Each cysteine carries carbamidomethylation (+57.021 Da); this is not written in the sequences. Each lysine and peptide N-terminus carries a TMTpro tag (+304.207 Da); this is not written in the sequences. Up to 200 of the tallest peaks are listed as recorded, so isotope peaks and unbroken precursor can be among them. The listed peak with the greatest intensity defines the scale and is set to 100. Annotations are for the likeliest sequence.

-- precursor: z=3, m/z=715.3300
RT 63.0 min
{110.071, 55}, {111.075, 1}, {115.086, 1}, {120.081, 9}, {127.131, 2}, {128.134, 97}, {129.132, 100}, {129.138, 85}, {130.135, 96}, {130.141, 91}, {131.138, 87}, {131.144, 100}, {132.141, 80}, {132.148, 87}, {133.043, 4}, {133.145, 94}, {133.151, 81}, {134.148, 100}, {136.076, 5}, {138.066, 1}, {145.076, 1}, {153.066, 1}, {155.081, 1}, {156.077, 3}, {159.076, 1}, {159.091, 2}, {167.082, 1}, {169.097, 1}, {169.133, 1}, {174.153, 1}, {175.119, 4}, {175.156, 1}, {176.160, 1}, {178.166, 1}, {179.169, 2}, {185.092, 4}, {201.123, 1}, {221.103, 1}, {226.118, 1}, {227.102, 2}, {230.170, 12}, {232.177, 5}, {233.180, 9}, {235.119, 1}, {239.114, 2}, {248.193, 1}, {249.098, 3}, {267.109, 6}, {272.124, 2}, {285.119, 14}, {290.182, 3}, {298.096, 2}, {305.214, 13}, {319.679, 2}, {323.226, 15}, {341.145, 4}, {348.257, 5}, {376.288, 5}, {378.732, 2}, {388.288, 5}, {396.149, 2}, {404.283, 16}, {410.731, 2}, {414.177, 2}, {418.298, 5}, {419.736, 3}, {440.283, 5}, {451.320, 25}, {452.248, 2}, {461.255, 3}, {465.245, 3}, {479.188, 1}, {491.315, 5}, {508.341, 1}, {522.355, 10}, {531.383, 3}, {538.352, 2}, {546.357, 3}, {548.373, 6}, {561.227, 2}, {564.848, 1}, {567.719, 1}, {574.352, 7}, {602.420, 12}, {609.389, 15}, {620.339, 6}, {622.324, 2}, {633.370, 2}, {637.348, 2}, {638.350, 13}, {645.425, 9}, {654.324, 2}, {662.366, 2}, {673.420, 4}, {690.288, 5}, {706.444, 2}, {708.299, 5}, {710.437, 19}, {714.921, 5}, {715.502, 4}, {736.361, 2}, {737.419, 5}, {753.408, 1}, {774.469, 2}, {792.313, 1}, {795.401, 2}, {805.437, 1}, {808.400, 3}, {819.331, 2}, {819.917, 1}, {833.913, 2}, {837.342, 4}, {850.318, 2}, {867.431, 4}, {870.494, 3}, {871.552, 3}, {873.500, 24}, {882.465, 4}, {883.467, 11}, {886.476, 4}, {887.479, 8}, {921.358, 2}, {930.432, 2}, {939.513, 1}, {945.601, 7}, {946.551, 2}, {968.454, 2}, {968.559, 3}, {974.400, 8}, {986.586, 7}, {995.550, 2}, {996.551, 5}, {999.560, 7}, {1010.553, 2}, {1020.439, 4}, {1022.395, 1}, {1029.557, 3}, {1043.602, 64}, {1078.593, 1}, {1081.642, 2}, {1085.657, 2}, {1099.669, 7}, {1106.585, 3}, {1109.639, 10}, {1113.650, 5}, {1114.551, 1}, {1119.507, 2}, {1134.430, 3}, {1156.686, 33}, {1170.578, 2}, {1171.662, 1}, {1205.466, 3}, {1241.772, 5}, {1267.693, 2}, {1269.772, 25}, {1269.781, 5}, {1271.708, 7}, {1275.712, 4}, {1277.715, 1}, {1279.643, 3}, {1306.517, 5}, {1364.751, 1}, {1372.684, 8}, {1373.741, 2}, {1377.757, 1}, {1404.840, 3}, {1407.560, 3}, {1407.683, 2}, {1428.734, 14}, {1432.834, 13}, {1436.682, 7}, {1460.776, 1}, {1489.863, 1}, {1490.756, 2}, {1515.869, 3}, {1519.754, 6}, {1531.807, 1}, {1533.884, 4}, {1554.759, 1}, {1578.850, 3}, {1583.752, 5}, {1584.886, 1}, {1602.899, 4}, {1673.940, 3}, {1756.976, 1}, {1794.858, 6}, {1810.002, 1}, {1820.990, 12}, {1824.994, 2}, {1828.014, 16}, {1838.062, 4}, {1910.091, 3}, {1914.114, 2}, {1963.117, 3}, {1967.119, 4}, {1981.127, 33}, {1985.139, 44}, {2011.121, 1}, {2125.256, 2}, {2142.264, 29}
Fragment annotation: reporter ion (131.144), reporter ion (129.132), reporter ion (134.148), reporter ion (128.134), reporter ion (130.135), reporter ion (133.145), reporter ion (130.141), reporter ion (131.138), reporter ion (132.148), reporter ion (129.138), reporter ion (133.151), reporter ion (132.141), imm(H) (110.071), b1 (404.283), y2 (285.119), tag ion (305.214), b3 (638.350), imm(F) (120.081), y7 (974.400), b10-64 (1372.684), b10 (1436.682), b3-64 (574.352), b11-64 (1519.754), b3-18 (620.339), y2-18 (267.109), b2 (491.315), b11 (1583.752), a1 (376.288), y10 (1306.517), b4 (737.419), y5 (708.299), y5-18 (690.288), y6 (837.342), imm(C(cam)) (133.043), b4-64 (673.420), y9 (1205.466), y8 (1134.430), b8-64 (1106.585), y11 (1407.560), b8 (1170.578), y4 (561.227), b7 (1010.553), y6-18 (819.331), b5-64 (774.469), int(HEF) (414.177), y3-18 (396.149), b7-64 (946.551), b9^2 (654.324), b13^2 (930.432), reporter ion (127.131), b6 (939.513), y8^2 (567.719), imm(H) M+1 (111.075)
Peptide call: VSM[+15.9949]VTTACHEFFEHE
Est. probability: 0.99
Runners-up: -
Molecular formula: C87[13C]7H139N21[15N]2O30S2
Mass error: +0.3 ppm
Matched intensity: 63%
Backbone bonds with an ion: 12 of 14
Protein match: Protein S100-B (S100b, P04631)
Position in protein: 78-92
Taxon: Rattus norvegicus
Peptide ends: one end was not made by the enzyme
Residues whose order the peaks leave open: F12-E13, H14-E15

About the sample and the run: Source organism: Rattus norvegicus. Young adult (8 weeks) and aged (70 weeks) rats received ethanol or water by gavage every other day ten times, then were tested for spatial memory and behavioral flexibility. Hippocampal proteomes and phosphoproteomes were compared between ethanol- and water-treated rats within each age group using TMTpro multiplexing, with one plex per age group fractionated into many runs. The sample: material: hippocampus; time: aged (70 weeks old at start); tmt mix: ethanol gavage and water gavage rats; fraction: 21. Digested with trypsin. Run on Q Exactive HF.